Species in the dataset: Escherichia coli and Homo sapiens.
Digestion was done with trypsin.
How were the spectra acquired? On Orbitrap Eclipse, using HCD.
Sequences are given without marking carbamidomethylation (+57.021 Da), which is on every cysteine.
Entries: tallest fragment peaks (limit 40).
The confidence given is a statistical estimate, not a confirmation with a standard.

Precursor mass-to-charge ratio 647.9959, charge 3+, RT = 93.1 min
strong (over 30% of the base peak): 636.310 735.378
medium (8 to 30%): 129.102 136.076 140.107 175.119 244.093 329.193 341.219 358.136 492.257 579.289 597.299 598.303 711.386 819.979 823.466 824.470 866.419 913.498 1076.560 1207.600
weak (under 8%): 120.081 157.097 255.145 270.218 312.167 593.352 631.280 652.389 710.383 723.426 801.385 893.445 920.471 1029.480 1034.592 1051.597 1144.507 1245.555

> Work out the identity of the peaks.
  129.102 a2
  136.076 imm. Y
  157.097 b2
  175.119 y1
  255.145 y2-NH3
  312.167 y3-NH3
  329.193 y3
  341.219 b3
  492.257 y4
  579.289 y5
  636.310 y6
  735.378 y7
  801.385 y14++
  866.419 y8
  893.445 y15++
  913.498 b8
  1029.480 y9
  1076.560 b9
  1144.507 y10
  1207.600 b10
  1245.555 y11

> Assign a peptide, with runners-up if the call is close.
{"GVK(+56.03)IDKTDYMVGSYGPR": 0.90}

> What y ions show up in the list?
y1, y3, y4, y5, y6, y7, y8, y9, y10, y11, y14 and y15.